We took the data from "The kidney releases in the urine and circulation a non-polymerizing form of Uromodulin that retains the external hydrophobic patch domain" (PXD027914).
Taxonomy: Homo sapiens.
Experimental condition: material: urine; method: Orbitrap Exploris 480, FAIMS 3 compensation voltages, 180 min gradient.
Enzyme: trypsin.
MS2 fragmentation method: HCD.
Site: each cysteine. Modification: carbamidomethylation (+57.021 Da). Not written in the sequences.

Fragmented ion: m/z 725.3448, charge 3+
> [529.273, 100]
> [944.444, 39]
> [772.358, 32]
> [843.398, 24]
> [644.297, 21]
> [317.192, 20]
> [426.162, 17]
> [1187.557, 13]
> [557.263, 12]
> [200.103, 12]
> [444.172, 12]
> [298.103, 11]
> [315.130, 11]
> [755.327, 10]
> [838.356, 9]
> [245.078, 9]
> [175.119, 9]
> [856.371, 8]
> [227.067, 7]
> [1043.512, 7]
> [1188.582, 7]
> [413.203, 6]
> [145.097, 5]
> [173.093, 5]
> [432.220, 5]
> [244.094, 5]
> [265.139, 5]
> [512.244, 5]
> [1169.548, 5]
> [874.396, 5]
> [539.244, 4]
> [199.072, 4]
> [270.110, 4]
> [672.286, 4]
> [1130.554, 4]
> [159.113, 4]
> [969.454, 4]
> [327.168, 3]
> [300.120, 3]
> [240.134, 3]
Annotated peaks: internal TA-CO 145.097, internal TA 173.093, y1 175.119, internal AQ 200.103, b2-H2O 227.067, internal QD 244.094, b2 245.078, y5++ 265.139, b3-H2O 298.103, internal DAQ 315.130, y3 317.192, y8-H2O++ 413.203, b4-H2O 426.162, y4 432.220, b4 444.172, y5-NH3 512.244, y5 529.273, b5-H2O 539.244, b5 557.263, y6 644.297, b6 672.286, b7-H2O 755.327, y7 772.358, y8 843.398, b8-H2O 856.371, b8 874.396, y9 944.444, b9-H2O 969.454, y10 1043.512, y11 1130.554, y12-H2O 1169.548, y12 1187.557
Peptide: EDAQIN[+0.9840]TTIGSVTAQDPDAAR
Est. probability: 0.98
PTMs: deamidation on N6
Elemental formula: C88H144N26O38
Mass error: -0.4 ppm
Intensity explained: 92%
Bond coverage: 16 of 20
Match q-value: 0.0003
Source protein: Cadherin-6 (CDH6, P55285)
Residues: 394-414
Species: Homo sapiens
Order taken from the database: E1-D2, A3-Q4